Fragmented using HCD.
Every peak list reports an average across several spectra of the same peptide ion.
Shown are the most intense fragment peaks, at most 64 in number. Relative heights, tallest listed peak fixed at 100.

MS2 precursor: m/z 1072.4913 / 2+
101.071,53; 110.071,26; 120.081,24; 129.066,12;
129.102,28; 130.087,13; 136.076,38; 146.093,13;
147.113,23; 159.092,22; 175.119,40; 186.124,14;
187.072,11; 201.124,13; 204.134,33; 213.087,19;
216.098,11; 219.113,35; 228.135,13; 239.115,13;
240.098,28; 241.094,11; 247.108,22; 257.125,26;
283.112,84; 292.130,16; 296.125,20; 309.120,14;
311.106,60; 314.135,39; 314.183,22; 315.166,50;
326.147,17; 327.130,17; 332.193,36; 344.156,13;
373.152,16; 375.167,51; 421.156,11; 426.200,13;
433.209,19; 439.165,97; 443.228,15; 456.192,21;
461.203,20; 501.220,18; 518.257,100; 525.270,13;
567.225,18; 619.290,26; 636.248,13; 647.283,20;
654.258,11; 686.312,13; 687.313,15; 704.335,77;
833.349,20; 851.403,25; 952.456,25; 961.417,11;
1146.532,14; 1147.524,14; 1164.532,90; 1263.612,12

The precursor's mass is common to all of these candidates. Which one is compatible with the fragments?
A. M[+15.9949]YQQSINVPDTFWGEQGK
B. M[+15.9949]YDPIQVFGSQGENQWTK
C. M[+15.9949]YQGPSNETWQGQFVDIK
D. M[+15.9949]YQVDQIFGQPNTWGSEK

Answer: A (M[+15.9949]YQQSINVPDTFWGEQGK). Tally of matched b and y ions: 13 for A, 3 for B, 3 for C and 3 for D.

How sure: 0.99
Interpreted peaks:
* 101.07 = imm Q
* 120.08 = imm F
* 129.10 = y1-H2O+
* 130.09 = y1-NH3+
* 136.08 = imm Y
* 147.11 = y1+
* 159.09 = imm W
* 186.12 = y2-H2O+
* 187.07 = internal GE
* 201.12 = internal SI
* 204.13 = y2+
* 213.09 = internal PD
* 216.10 = internal QS
* 228.14 = internal IN
* 247.11 = b2-CH4SO+
* 257.13 = internal QQ
* 283.11 = a2+
* 292.13 = internal YQ
* 296.13 = internal PDT-H2O
* 311.11 = b2+
* 314.14 = internal PDT
* 314.18 = y3-H2O+
* 315.17 = y3-NH3+
* 326.15 = internal QQS-H2O
* 332.19 = y3+
* 344.16 = internal QQS
* 373.15 = internal WGE
* 375.17 = b3-CH4SO+
* 421.16 = b3-H2O+
* 426.20 = internal NVPD
* 439.17 = b3+
* 443.23 = y4-H2O+
* 461.20 = internal PDTF
* 518.26 = y5+
* 567.23 = b4+
* 636.25 = b5-H2O+
* 647.28 = internal PDTFW
* 654.26 = b5+
* 687.31 = y6-NH3+
* 704.34 = y6+
* 851.40 = y7+
* 952.46 = y8+
* 1146.53 = y10-H2O+
* 1147.52 = y10-H2O+ isotope
* 1164.53 = y10+
* 1263.61 = y11+